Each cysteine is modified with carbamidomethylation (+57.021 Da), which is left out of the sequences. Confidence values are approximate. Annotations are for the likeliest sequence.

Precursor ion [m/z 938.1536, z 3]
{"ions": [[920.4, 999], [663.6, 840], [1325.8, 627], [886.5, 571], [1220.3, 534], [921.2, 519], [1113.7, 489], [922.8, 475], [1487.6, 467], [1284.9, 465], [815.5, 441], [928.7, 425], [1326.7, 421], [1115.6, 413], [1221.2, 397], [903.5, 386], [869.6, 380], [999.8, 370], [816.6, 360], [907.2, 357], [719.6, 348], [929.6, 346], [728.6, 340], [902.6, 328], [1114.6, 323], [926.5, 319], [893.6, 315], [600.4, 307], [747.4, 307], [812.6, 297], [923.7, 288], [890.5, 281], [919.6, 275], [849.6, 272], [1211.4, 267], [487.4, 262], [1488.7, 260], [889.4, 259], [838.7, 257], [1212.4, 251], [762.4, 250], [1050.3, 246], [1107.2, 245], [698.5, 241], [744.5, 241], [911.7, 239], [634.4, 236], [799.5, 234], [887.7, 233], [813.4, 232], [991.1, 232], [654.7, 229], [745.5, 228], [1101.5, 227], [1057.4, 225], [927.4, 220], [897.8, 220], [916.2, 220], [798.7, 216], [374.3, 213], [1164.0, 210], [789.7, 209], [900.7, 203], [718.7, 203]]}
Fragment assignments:
m/z 663.6: y12^2
m/z 1325.8: y12
m/z 886.5: y8
m/z 1220.3: b23^2
m/z 1487.6: b14
m/z 815.5: y7
m/z 1326.7: y12 13C
m/z 1115.6: y10
m/z 999.8: b19^2
m/z 728.6: y6
m/z 600.4: y5
m/z 849.6: b16^2
m/z 487.4: y4
m/z 1488.7: b14 13C
m/z 1050.3: y20^2
m/z 1107.2: b21^2
m/z 744.5: b14^2
m/z 887.7: y8 13C
m/z 1057.4: b10
m/z 374.3: y3
m/z 1164.0: b22^2
Top candidate: DNKLNESGAQSTLEPITQASQLLQAR
Match confidence: 0.90
Precursor error: +1.0 ppm
Matched intensity: 36%
Neutral mass: 2811.439 Da
Stretches of unproven order: D1-E6, S7-Q10, S11-E14, P15-I16, T17-Q18, Q24-R26

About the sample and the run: Sample origin: Magallana gigas. Recorded for this sample: material: gill mitochondria; extract: phosphoprotein-enriched mitochondrial proteins. Digestion protease: trypsin. Fragment ions were generated by CID. Fragment m/z values are accurate only to about 0.5.